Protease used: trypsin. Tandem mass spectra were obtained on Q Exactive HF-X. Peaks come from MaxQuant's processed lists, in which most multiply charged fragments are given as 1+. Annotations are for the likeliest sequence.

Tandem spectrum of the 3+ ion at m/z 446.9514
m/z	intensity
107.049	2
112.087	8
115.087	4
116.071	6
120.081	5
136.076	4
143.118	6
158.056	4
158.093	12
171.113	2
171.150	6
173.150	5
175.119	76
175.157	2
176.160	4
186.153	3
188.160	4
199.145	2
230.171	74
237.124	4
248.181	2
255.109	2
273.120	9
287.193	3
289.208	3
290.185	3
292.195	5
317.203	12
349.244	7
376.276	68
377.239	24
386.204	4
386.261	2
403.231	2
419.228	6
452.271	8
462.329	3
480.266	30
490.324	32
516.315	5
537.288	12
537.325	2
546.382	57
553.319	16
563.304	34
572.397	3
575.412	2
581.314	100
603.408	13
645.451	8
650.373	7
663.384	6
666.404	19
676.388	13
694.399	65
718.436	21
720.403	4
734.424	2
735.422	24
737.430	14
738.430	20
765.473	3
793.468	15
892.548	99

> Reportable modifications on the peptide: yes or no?
Yes, the following: a TMT 6/10/11-plex tag on the N-terminus and a TMT 6/10/11-plex tag on K8.

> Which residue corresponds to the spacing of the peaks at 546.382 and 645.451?
Gap: 99.069 | Match: valine (V) | Residue mass: 99.068

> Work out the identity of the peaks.
581.314 (b3); 230.171 (whole tag); 376.276 (y1); 694.399 (b4); 546.382 (y3); 563.304 (b3-18); 480.266 (b2); 666.404 (a4); 553.319 (a3); 793.468 (b5); 676.388 (b4-18); 317.203 (b1); 645.451 (y4); 452.271 (a2); 171.150 (int. VV-28); 143.118 (int. VA-28); 136.076 (immonium Y); 765.473 (a5); 289.208 (a1); 171.113 (int. VA); 199.145 (int. VV)

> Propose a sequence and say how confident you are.
[+229.1629]-SYTLVVAK[+229.1629] (almost certain)